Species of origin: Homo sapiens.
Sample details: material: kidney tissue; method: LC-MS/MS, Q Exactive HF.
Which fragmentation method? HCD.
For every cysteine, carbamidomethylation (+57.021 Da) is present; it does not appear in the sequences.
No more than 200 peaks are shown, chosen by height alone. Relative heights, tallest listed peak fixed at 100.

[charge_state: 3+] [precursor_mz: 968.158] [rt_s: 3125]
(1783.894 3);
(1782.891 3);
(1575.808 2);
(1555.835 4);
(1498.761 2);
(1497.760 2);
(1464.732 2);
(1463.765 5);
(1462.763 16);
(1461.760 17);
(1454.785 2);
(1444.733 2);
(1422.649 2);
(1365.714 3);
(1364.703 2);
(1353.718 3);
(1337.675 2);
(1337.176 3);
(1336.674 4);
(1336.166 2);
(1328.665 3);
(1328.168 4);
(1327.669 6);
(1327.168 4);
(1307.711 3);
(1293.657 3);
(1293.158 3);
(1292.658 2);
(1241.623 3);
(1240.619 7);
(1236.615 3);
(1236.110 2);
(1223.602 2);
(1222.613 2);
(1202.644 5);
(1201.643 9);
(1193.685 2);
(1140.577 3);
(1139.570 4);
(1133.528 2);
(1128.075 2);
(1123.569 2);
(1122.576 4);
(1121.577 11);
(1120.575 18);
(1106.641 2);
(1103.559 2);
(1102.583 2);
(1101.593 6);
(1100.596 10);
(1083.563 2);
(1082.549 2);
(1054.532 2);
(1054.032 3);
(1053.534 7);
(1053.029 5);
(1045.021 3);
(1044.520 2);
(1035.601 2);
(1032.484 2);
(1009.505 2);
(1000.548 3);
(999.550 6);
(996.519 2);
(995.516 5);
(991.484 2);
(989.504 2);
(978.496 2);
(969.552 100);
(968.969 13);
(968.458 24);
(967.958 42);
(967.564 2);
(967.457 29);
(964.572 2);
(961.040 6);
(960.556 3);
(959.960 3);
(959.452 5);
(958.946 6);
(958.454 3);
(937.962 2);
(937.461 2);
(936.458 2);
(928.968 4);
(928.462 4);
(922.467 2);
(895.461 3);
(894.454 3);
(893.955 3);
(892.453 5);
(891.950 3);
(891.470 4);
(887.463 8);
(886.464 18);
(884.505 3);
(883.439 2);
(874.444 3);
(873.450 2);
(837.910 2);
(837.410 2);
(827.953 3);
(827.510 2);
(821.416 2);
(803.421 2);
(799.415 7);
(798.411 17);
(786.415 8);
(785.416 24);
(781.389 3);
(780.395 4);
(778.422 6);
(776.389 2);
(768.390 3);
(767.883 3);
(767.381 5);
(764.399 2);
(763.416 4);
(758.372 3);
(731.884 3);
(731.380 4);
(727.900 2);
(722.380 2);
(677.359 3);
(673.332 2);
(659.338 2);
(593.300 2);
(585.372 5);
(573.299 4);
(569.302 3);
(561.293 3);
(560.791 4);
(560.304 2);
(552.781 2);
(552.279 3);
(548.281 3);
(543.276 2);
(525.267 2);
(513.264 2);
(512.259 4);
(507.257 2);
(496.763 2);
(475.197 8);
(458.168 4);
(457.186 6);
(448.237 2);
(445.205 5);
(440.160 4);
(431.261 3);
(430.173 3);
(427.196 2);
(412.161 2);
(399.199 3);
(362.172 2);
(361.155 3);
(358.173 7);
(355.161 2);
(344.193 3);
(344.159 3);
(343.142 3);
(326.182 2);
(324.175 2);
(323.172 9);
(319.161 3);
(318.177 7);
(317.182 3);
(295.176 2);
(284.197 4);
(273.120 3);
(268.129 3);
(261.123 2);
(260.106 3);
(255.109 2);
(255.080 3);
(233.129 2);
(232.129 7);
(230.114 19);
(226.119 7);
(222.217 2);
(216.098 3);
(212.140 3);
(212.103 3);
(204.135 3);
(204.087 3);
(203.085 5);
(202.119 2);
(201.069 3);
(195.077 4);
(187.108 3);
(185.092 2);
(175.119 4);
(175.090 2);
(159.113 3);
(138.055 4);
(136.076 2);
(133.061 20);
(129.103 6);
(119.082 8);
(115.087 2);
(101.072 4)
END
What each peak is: 101.072 [immonium Q], 133.061 [y1], 202.119 [a2], 212.103 [b2-H2O], 230.114 [b2], 232.129 [y2], 319.161 [y3], 323.172 [PQP internal], 324.175 [PQP internal+i], 326.182 [QSK-H2O internal], 344.159 [QQS internal], 344.193 [QSK internal], 358.173 [b3], 427.196 [b4-H2O], 445.205 [b4], 448.237 [b8²⁺], 496.763 [b9²⁺], 507.257 [PPQPS internal], 543.276 [y5-H2O], 548.281 [PQPPQ internal], 552.279 [b10-NH3²⁺], 552.781 [b10-NH3²⁺+i], 560.791 [b10²⁺], 561.293 [b10²⁺+i], 573.299 [b5], 677.359 [y13²⁺], 780.395 [b7-H2O], 798.411 [b7], 799.415 [b7+i], 873.450 [b17-H2O²⁺], 883.439 [y18-NH3²⁺], 891.950 [y18²⁺], 892.453 [y18²⁺+i], 895.461 [b8], 978.496 [y9-NH3], 995.516 [y9], 996.519 [y9+i], 1044.520 [y21-NH3²⁺], 1045.021 [y21-NH3²⁺+i], 1053.029 [y21²⁺], 1053.534 [y21²⁺+i], 1054.032 [y21²⁺+2i], 1054.532 [y21²⁺+3i], 1082.549 [y10], 1103.559 [b10-NH3], 1120.575 [b10], 1121.577 [b10+i], 1122.576 [b10+2i], 1128.075 [b22²⁺], 1139.570 [y11], 1140.577 [y11+i], 1222.613 [y12-H2O], 1236.110 [b24²⁺], 1236.615 [b24²⁺+i], 1240.619 [y12], 1241.623 [y12+i], 1292.658 [b25²⁺], 1293.158 [b25²⁺+i], 1293.657 [b25²⁺+2i], 1327.168 [b26-H2O²⁺], 1327.669 [b26-H2O²⁺+i], 1328.168 [b26-H2O²⁺+2i], 1328.665 [b26-H2O²⁺+3i], 1336.166 [b26²⁺], 1336.674 [y13-NH3], 1337.675 [y13-NH3+i], 1497.760 [y15], 1498.761 [y15+i], 1782.891 [y18], 1783.894 [y18+i]
Potential peptides:
- TQQSKPQPPQPSTGSLTGSPHLSELSVN | 0.99
Modifications: none; Elemental formula: C123H200N36O45; Share of listed intensity explained: 31%; Cleavages seen: 19 of 27; Protein match: FERM, ARHGEF and pleckstrin domain-containing protein 1 (FARP1, Q9Y4F1); Location: 459-486; Organism: Homo sapiens; Order not shown by the fragments: T1-Q2, P6-Q7, P11-T13, G14-S15, P20-L22, S23-E24